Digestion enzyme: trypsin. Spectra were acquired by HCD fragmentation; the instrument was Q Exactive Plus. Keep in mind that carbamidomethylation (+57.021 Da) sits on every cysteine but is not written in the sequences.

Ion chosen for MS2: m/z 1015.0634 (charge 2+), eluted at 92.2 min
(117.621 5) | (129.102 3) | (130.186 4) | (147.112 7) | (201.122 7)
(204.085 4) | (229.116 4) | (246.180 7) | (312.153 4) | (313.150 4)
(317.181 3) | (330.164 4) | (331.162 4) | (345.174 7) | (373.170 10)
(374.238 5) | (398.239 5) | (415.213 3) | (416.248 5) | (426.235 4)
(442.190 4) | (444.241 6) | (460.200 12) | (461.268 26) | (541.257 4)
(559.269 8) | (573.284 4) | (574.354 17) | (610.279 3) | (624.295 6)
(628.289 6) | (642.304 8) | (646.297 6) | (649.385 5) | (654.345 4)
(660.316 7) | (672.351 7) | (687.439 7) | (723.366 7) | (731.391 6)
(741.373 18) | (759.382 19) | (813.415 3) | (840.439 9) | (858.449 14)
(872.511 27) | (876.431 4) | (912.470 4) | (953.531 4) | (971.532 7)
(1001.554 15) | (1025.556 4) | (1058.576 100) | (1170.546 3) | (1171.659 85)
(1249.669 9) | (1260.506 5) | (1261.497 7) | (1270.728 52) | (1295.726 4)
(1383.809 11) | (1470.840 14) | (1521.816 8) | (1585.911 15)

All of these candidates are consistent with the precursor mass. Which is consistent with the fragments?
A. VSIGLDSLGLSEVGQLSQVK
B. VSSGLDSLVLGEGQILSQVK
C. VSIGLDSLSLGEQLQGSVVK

The peptide is VSSGLDSLVLGEGQILSQVK (B).

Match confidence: very strong, 99%
Labelled peaks: 147.11 -> y1, 246.18 -> y2, 374.24 -> y3, 461.27 -> y4, 574.35 -> y5, 687.44 -> y6, 872.51 -> y8, 1001.55 -> y9, 1058.58 -> y10, 1171.66 -> y11, 1270.73 -> y12, 1383.81 -> y13, 1470.84 -> y14, 331.16 -> b4, 444.24 -> b5, 559.27 -> b6, 646.30 -> b7, 759.38 -> b8, 858.45 -> b9, 971.53 -> b10, 129.10 -> y1-H2O, 313.15 -> b4-H2O, 426.24 -> b5-H2O, 541.26 -> b6-H2O, 628.29 -> b7-H2O, 741.37 -> b8-H2O, 840.44 -> b9-H2O, 953.53 -> b10-H2O, 416.25 -> a5, 731.39 -> a8, 201.12 -> internal SL, 229.12 -> internal LD, 345.17 -> internal SSGL, 373.17 -> internal SGLD, 415.21 -> internal DSLV